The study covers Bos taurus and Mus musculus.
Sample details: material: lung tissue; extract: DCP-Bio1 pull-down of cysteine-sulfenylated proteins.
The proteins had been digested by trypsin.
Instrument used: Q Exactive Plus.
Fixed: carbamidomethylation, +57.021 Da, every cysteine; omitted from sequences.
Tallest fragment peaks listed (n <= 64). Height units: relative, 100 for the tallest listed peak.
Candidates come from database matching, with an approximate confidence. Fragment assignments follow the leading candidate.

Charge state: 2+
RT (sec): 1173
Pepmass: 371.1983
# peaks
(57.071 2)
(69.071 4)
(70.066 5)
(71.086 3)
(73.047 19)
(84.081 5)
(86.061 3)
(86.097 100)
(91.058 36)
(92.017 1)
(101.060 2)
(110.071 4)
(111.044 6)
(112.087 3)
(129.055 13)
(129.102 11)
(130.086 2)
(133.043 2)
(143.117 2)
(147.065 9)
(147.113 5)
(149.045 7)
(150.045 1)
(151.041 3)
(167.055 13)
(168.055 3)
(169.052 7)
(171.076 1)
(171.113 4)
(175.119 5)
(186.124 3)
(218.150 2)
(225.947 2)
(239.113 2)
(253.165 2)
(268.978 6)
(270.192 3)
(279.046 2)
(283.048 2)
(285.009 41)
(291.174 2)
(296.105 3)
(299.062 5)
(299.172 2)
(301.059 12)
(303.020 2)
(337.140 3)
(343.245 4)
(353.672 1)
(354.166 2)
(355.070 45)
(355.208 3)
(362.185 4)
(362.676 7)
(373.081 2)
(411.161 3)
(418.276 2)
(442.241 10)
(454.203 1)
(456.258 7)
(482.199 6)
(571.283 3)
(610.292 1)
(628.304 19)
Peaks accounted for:
  147.113 y1 +K
  218.150 y2 +A
  355.208 y3 +H
  456.258 y4 +T
  571.283 y5 +D
  628.304 y6 +G
  171.113 b2 +IG
  129.102 y1-H2O
  130.086 y1-NH3
  610.292 y6-H2O
  143.117 a2
  411.161 GDTH internal
  84.081 K-NH3 immonium
  86.097 L/I immonium
  110.071 H immonium
Best match: IGDTHAK (prob. 99%)
Chemical formula: C31H52N10O11 | Calculated monoisotopic mass: 740.3817 Da | Precursor mass error: +0.5 ppm | Explained intensity: 35% | Bond coverage: 6 of 6 | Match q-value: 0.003 | Precursor neutral mass: 740.382 Da | Order not fixed by the main ion series: none